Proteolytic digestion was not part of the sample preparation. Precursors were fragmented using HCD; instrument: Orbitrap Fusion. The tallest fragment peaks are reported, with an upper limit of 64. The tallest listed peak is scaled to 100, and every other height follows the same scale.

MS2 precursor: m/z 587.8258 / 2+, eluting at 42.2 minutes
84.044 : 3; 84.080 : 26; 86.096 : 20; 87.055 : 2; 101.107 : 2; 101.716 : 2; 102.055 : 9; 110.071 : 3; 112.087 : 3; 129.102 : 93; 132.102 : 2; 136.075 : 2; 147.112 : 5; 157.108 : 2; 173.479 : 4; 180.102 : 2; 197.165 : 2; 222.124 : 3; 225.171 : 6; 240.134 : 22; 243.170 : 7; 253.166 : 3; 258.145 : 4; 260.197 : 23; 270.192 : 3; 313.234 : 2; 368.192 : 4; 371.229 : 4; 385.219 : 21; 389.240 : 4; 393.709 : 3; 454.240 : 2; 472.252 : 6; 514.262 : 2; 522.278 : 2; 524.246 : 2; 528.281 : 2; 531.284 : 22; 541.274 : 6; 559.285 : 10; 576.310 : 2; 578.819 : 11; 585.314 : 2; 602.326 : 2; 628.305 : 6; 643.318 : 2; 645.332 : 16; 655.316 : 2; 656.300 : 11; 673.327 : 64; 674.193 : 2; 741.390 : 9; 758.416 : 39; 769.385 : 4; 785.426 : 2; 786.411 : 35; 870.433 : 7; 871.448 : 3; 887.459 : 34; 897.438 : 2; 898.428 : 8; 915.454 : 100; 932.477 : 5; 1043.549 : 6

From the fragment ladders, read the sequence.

The precursor appears at m/z 587.8258 with charge 2+; its neutral mass is 1173.637 Da.

From a start of water plus a proton (19.018), the y ions read from the C-terminal end:
y1 132.102: +113.084 = L/I
y2 260.197: +128.095 = K
y3 389.240: +129.043 = E
The last y ion falls 785.40 short of MH+, which corresponds to unidentified residues

b series | from N-terminus | start H+ (1.007):
b2 270.192: +269.185 = a gap (could be L/I + R, in either order)
b3 385.219: +115.027 = D
b4 472.252: +87.033 = S
b5 559.285: +87.033 = S
b6 673.327: +114.042 = N
b7 786.411: +113.084 = L/I
b8 915.454: +129.043 = E
b9 1043.549: +128.095 = K
From the end of the b ladder to the whole peptide (MH+, less water): 113.08 = L/I

Putting the steps together: [269.185]DSSNLEKL. This is not a full sequence. Any L could be I.

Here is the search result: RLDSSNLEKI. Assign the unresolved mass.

The gap of 269.185 is RL, calculated 269.185.
The whole peptide comes to 1173.635 Da, against 1173.637 measured.

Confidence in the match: 99%
Interpreted peaks: 915.454 -> b8, 673.327 -> b6, 758.416 -> a7, 786.411 -> b7, 887.459 -> a8, 84.080 -> imm K-NH3, 260.197 -> y2, 240.134 -> int EK-H2O, 385.219 -> b3, 86.096 -> imm L/I, 645.332 -> a6, 656.300 -> b6-NH3, 578.819 -> precursor-H2O++, 559.285 -> b5, 102.055 -> imm E, 898.428 -> b8-NH3, 243.170 -> y2-NH3, 1043.549 -> b9, 541.274 -> b5-H2O, 472.252 -> b4, 769.385 -> b7-NH3, 368.192 -> b3-NH3, 371.229 -> y3-H2O, 389.240 -> y3, 258.145 -> int EK, 84.044 -> imm E-H2O, 270.192 -> b2, 112.087 -> imm R-NH3, 393.709 -> b7++, 253.166 -> b2-NH3, 87.055 -> imm N, 522.278 -> b9++, 132.102 -> y1, 655.316 -> b6-H2O, 897.438 -> b8-H2O, 101.107 -> imm K, 454.240 -> b4-H2O